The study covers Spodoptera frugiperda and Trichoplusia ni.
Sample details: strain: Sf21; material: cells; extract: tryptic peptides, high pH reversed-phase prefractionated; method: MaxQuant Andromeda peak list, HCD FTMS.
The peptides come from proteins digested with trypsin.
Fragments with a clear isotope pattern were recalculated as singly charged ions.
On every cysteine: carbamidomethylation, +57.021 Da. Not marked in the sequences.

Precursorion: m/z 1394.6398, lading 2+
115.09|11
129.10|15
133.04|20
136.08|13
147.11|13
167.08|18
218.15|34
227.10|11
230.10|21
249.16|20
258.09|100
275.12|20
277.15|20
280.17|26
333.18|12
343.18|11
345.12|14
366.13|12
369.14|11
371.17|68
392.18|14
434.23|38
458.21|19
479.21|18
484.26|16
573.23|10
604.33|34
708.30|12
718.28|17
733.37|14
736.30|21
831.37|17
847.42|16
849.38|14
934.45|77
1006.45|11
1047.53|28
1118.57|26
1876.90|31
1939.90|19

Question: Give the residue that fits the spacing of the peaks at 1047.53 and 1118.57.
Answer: A residue mass of 71.04, that of alanine (A), matches the observed gap of 71.04.

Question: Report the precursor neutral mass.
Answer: Using (m/z − 1.00728) × 2, the mass is 2787.265 Da.

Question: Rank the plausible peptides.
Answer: IYDSPCLPETEAM[+15.9949]FAISNEGITDAK (0.99)

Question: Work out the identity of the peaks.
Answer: 129.10 y1-18 | 133.04 C(cam) immonium | 136.08 Y immonium | 147.11 y1 | 218.15 y2 | 227.10 int PE | 230.10 int PC-28 | 249.16 a2 | 258.09 int PC | 277.15 b2 | 333.18 y3 | 345.12 int SPC | 366.13 int YDS | 371.17 int PCL | 392.18 b3 | 434.23 y4 | 458.21 int SPCL | 479.21 b4 | 604.33 y6 | 708.30 a6 | 718.28 b6-18 | 733.37 y7 | 736.30 b6 | 831.37 b7-18 | 847.42 y8 | 849.38 b7 | 934.45 y9 | 1047.53 y10 | 1118.57 y11 | 1939.90 y18

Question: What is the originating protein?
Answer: DNA repair protein RAD51 homolog (LOC118275572, A0A2H1VPY3, Spodoptera frugiperda), residues 313 to 337.

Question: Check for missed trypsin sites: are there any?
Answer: None present.

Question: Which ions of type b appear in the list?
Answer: b2, b3, b4, b6 and b7.

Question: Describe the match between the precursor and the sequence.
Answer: Theoretical m/z 1394.6382; mass error +1.1 ppm.